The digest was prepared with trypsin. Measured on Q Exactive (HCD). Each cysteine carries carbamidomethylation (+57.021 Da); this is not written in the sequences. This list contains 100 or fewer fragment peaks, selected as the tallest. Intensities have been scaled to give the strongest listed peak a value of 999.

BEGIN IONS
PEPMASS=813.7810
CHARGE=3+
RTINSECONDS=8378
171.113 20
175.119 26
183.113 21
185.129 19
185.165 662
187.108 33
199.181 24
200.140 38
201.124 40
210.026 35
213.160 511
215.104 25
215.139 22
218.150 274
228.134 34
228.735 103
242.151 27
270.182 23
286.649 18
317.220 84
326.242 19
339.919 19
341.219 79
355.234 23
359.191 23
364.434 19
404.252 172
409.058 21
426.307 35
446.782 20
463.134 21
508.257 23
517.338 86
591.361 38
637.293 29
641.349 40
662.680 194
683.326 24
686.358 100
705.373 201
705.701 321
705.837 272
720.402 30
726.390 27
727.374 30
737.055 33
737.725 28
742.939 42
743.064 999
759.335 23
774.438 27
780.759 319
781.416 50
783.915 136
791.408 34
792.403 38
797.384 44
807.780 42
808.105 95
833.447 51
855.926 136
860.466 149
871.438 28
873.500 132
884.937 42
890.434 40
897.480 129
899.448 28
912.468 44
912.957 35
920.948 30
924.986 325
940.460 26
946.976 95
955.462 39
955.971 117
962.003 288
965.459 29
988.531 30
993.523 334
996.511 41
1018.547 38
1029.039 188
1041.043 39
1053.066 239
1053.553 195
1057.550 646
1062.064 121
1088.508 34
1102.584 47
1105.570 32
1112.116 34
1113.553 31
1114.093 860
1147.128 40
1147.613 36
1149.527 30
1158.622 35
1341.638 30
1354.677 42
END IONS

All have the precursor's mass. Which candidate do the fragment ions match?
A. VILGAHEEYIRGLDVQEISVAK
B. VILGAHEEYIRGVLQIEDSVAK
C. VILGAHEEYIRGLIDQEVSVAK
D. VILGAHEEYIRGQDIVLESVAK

A, namely VILGAHEEYIRGLDVQEISVAK. b and y ion matches: 27 for A, 18 for B, 20 for C and 20 for D.

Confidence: almost certain
Identified fragments: 218.150 y2 +AK | 317.220 y3 +V | 404.252 y4 +S | 517.338 y5 +I | 774.438 y7 +QE | 873.500 y8 +V | 988.531 y9 +D | 1158.622 y11 +GL | 860.466 y15++ | 924.986 y16++ +E | 993.523 y17++ +H | 1029.039 y18++ +A | 1057.550 y19++ +G | 705.373 y19+++ | 1114.093 y20++ +L | 743.064 y20+++ | 780.759 y21+++ +I | 213.160 b2 +VI | 326.242 b3 +L | 591.361 b6 +GAH | 720.402 b7 +E | 641.349 b11++ | 726.390 b13++ +GL | 783.915 b14++ +D | 833.447 b15++ +V | 897.480 b16++ +Q | 962.003 b17++ +E | 1018.547 b18++ +I | 1062.064 b19++ +S | 1147.128 b21++ +VA | 200.140 y2-H2O | 201.124 y2-NH3 | 1105.570 y20-NH3++ | 1053.066 b19-H2O++ | 1053.553 b19-NH3++ | 1102.584 b20-H2O++ | 185.165 a2 | 807.780 p-H2O+++ | 808.105 p-NH3+++ | 171.113 LG internal | 187.108 SV internal | 215.104 DV internal | 228.134 VQ internal | 242.151 LGA internal | 355.234 ILGA internal | 705.701 y19+++ iso1